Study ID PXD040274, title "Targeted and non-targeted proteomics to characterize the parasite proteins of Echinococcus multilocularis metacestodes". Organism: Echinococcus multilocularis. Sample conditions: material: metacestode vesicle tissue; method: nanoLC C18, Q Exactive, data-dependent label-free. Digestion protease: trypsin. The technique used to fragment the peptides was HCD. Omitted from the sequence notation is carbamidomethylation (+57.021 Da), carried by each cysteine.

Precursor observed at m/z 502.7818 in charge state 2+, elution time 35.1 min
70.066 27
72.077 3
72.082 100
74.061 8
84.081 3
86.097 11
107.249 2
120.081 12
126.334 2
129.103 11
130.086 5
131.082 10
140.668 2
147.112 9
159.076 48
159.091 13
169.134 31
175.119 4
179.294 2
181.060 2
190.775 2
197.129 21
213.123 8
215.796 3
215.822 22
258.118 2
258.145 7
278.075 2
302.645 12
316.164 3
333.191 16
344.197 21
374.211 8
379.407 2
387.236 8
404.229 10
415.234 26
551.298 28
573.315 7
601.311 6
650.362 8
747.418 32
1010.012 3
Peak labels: imm V at 72.082, b2 at 159.076, y6 at 747.418, int VP-28 at 169.134, y4 at 551.298, imm P at 70.066, y7-17^2 at 415.234, int VP at 197.129, int PVF at 344.197, y2 at 333.191, imm W at 159.091, imm F at 120.081, y1-18 at 129.103, y3 at 404.229, a2 at 131.082, y1 at 147.112, y6^2 at 374.211, y5 at 650.362, a1 at 74.061, b3 at 258.145, int PVFAW at 601.311, y1-17 at 130.086, imm K-17 at 84.081, y2-17 at 316.164
Best match: TGVPVFAWK
Certainty: 0.99
Lower-ranked matches: none close
Elemental formula: C50H73N11O11 | Monoisotopic mass: 1003.5491 Da | Precursor error: -0.1 ppm | Explained intensity: 82% | Bonds covered: 7 of 8 | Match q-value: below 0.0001 | Neutral mass: 1003.549 Da | Stretches of unproven order: T1-G2